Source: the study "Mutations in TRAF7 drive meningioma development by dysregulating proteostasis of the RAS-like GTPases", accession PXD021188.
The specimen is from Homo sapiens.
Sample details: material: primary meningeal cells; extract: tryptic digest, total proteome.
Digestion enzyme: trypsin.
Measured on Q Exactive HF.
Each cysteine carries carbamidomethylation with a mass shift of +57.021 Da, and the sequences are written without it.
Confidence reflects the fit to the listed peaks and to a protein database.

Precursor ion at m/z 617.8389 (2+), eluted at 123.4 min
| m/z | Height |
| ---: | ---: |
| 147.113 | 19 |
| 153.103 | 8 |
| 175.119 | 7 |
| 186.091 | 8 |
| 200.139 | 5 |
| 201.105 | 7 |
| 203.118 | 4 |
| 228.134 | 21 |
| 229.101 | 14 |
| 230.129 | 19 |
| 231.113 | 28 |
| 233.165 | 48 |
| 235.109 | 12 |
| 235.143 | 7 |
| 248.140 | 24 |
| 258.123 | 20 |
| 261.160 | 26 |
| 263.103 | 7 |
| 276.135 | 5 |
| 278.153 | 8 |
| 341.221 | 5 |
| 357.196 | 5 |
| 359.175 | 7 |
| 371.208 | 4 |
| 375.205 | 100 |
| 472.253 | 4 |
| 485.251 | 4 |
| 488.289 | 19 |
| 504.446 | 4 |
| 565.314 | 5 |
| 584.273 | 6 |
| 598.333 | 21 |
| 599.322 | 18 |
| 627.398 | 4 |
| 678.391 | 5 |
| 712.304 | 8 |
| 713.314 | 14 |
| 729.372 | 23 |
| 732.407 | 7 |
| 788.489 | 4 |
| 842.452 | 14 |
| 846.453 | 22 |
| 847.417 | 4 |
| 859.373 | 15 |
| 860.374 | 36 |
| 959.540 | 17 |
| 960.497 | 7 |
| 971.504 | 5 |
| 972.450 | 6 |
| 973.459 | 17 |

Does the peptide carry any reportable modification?
No, there is none to report.

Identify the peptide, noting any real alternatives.
QFINLMLPMK
Confidence: 0.99

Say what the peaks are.
147.113 y1, 200.139 int. IN-CO, 201.105 int. PM-CO, 228.134 int. IN, 229.101 int. PM, 233.165 int. FI-CO, 248.140 a2, 258.123 b2-H2O, 261.160 int. FI, 276.135 b2, 278.153 y2, 357.196 y3-H2O, 359.175 int. NLM, 371.208 b3-H2O, 375.205 y3, 485.251 b4-H2O, 488.289 y4, 598.333 b5-H2O, 599.322 b5-NH3, 729.372 b6-H2O, 732.407 y6, 842.452 b7-H2O, 846.453 y7, 959.540 y8

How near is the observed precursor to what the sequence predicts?
Calculated m/z: 617.8380; error: +1.5 ppm.

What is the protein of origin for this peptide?
DNA-dependent protein kinase catalytic subunit (PRKDC, P78527), residues 3966 to 3975.